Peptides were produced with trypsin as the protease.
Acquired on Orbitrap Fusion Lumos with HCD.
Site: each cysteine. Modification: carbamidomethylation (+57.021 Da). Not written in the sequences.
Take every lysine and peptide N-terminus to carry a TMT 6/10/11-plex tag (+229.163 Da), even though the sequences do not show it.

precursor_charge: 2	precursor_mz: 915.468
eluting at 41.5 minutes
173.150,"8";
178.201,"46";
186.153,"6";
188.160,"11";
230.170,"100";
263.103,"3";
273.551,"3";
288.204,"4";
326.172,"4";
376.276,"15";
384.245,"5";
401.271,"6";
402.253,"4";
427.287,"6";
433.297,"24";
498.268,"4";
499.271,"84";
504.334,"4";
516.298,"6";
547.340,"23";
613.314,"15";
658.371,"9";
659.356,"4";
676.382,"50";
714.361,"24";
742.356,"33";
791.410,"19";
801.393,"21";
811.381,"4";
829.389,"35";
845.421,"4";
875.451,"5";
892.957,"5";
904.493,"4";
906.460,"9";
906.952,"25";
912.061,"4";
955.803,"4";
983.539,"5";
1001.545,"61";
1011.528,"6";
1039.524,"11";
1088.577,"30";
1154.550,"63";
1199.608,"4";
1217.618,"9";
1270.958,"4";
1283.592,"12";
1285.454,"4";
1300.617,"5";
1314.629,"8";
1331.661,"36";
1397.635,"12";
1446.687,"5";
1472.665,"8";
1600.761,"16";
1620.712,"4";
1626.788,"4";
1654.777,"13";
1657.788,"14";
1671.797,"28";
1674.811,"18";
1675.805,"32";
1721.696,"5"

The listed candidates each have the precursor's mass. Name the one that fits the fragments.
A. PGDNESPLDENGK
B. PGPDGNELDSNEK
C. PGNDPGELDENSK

Option: A; peptide: PGDNESPLDENGK.

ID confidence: 99%
Annotation: y1 at 376.276, y2 at 433.297, y3 at 547.340, y4 at 676.382, y5 at 791.410, y6 at 904.493, y7 at 1001.545, y8 at 1088.577, y9 at 1217.618, y10 at 1331.661, y11 at 1446.687, b2 at 384.245, b3 at 499.271, b4 at 613.314, b5 at 742.356, b6 at 829.389, b8 at 1039.524, b9 at 1154.550, b10 at 1283.592, b11 at 1397.635, y4-H2O at 658.371, y4-NH3 at 659.356, y7-H2O at 983.539, y9-H2O at 1199.608, y10-NH3 at 1314.629, b6-H2O at 811.381, a5 at 714.361, a6 at 801.393, a8 at 1011.528, precursor-H2O^2 at 906.460, precursor-NH3^2 at 906.952, internal PLD at 326.172, cleaved tag at 230.170